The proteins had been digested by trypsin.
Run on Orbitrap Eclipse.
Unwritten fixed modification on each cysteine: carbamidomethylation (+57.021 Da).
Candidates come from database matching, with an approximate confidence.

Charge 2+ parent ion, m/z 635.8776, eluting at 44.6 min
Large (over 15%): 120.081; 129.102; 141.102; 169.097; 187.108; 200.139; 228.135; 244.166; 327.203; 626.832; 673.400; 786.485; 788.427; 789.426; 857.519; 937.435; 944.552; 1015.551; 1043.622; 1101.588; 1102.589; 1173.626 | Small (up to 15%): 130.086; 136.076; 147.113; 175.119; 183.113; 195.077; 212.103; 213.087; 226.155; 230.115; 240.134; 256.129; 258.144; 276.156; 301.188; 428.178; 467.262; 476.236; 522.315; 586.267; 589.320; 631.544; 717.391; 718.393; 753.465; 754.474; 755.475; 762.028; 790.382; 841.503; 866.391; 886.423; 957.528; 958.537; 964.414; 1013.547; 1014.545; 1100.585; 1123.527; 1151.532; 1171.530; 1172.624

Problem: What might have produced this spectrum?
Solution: NLVSALPSSVKR (firm, 99%)

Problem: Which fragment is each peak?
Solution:
* 175.12 = y1
* 200.14 = a2
* 228.14 = b2
* 240.13 = internal-VSA-H2O
* 258.14 = internal-VSA
* 327.20 = b3
* 467.26 = b5-H2O
* 522.32 = y10++
* 673.40 = y6
* 786.49 = y7
* 857.52 = y8
* 944.55 = y9
* 1043.62 = y10

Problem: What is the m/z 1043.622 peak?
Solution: m/z 1043.622 represents y10, namely the last 10 residues (VSALPSSVKR), charge 1+.

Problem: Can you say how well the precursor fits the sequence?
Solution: The deviation from the calculated m/z of 635.8775 is +0.1 ppm.